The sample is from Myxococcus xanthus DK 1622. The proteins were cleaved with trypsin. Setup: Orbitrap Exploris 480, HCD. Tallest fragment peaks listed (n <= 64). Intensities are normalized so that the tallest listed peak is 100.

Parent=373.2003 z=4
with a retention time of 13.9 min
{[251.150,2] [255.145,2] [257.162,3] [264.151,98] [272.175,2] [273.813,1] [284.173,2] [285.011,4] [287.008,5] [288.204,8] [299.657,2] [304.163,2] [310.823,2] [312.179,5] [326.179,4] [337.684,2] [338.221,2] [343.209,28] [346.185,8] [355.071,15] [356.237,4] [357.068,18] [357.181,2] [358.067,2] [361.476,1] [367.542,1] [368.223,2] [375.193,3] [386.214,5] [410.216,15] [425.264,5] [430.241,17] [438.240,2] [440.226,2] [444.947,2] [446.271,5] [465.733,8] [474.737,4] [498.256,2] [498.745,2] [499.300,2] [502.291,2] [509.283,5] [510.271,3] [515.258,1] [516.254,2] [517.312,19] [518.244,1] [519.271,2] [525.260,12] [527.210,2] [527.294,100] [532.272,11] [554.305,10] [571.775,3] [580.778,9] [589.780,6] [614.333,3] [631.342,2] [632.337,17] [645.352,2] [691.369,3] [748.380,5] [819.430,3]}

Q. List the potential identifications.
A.
* VVLETEAGHEIHR (prob. 0.99)

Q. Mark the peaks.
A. y2 312.18, y3 425.26, y4 554.31, y5 691.37, y5^2 346.19, y6 748.38, y7 819.43, y7^2 410.22, y7^3 273.81, y8^2 474.74, y9^2 525.26, y10^2 589.78, y8-H2O^2 465.73, y9-H2O^2 516.25, y10-H2O^2 580.78

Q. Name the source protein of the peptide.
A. DUF2914 domain-containing protein (MXAN_2025, Q1DAR9), residues 401 to 413.